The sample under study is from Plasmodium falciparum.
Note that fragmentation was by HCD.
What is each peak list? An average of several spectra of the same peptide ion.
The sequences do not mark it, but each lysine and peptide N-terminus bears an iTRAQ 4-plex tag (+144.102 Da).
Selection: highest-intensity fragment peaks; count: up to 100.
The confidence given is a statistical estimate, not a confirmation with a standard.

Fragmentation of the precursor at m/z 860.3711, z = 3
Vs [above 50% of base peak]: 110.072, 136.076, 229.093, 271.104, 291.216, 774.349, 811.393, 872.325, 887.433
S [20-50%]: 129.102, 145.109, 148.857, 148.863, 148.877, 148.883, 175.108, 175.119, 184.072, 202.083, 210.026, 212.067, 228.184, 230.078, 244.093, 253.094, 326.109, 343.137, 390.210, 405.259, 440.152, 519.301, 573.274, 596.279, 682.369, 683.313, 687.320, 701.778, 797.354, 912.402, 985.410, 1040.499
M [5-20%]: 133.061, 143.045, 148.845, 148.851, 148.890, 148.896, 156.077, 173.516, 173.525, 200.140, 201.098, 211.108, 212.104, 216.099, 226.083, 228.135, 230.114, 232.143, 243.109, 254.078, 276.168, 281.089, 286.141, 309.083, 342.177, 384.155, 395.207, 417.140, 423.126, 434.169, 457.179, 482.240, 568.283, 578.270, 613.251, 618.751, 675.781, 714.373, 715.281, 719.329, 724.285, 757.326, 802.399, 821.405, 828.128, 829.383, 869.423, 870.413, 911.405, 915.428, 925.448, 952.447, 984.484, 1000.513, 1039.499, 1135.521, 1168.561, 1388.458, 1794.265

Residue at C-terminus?
Arginine, written R.

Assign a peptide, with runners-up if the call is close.
SYSNSNNNNNNNIISNNS[+79.9663]NTR
Certainty: 0.98

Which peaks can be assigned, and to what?
Y immonium 136.076
cleaved tag 145.109
y1 175.119
b1 232.143
y2 276.168
int. NNI 342.177
int. NNN 343.137
y3 390.210
b2 395.207
int. NNNN 457.179
b3 482.240
a4 568.283
y5-H3PO4 573.274
b4-H2O 578.270
b4 596.279
b5 683.313
y6-H3PO4 687.320
y7-H3PO4 774.349
b6 797.354
y7 872.325
y8-H3PO4 887.433
b7 911.405
y8 985.410
y9-H3PO4 1000.513